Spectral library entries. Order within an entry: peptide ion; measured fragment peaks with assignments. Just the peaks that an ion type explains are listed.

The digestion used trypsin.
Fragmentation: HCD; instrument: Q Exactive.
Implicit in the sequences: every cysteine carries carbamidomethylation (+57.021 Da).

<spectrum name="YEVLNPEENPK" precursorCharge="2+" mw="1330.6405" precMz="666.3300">
<peak_mz>129.103 130.086 136.076 147.113 244.166 265.119 293.113 341.182 358.209 392.180 470.188 713.349 827.392 940.475 1039.537</peak_mz>
<intensity>82.2 17.3 77.5 27.8 25.4 55.6 100.0 11.6 12.2 23.9 16.5 60.0 19.8 17.9 11.1</intensity>
<label>"y1-H2O" "y1-NH3" "imm. Y" "y1" "y2" "a2" "b2" "y3-NH3" "y3" "b3" "internal NPEE" "y6" "y7" "y8" "y9"</label>
</spectrum>
Match confidence: 0.99

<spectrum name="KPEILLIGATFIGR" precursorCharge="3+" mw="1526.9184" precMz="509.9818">
<peak_mz>120.081 175.120 226.153 230.114 232.140 328.199 340.188 345.226 453.271 468.277 492.295 566.357 581.364 593.345 694.453 703.393 721.399</peak_mz>
<intensity>60.6 27.2 22.4 61.8 26.6 27.3 26.0 61.3 36.8 22.5 80.9 26.3 60.9 56.3 100.0 48.3 80.5</intensity>
<label>"imm. F" "y1" "b2" "internal GAT" "y2" "y3-NH3" "internal PEI" "y3" "internal PEIL" "b4" "y4" "internal PEILL" "b5" "y5" "b6" "y7-H2O" "y7"</label>
</spectrum>
Match confidence: 0.99

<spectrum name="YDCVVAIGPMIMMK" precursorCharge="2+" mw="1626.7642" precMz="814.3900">
<peak_mz>129.103 130.087 133.043 136.076 147.113 278.153 279.098 284.197 286.121 359.175 375.134 399.208 409.194 439.130 522.278 750.370 807.393 920.478 991.515 1090.589</peak_mz>
<intensity>29.1 18.6 34.9 100.0 28.0 11.3 23.4 35.1 12.9 12.7 10.9 13.9 25.4 44.0 13.5 15.0 46.9 22.2 27.1 23.5</intensity>
<label>"y1-H2O" "y1-NH3" "imm. C(cam)" "imm. Y" "y1" "y2" "b2" "internal VAI" "internal GPM" "internal CVV" "internal DCV" "internal IGPM" "y3" "b3" "y4" "y6" "y7" "y8" "y9" "y10"</label>
</spectrum>
Match confidence: 0.99

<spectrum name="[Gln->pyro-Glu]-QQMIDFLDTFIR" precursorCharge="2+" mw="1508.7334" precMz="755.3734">
<peak_mz>120.081 175.120 240.098 288.203 343.144 360.160 371.139 376.185 418.245 435.274 456.227 484.224 536.320 599.247 651.347 764.432 911.497 1026.526 1139.611</peak_mz>
<intensity>28.2 29.0 78.8 6.9 12.7 25.4 73.8 6.1 6.2 11.8 16.8 15.7 52.2 11.8 39.4 25.9 36.6 100.0 22.2</intensity>
<label>"imm. F" "y1" "b2" "y2" "a3" "internal MID" "b3" "internal IDF" "y3-NH3" "y3" "a4" "b4" "y4" "b5" "y5" "y6" "y7" "y8" "y9"</label>
</spectrum>
Match confidence: 0.99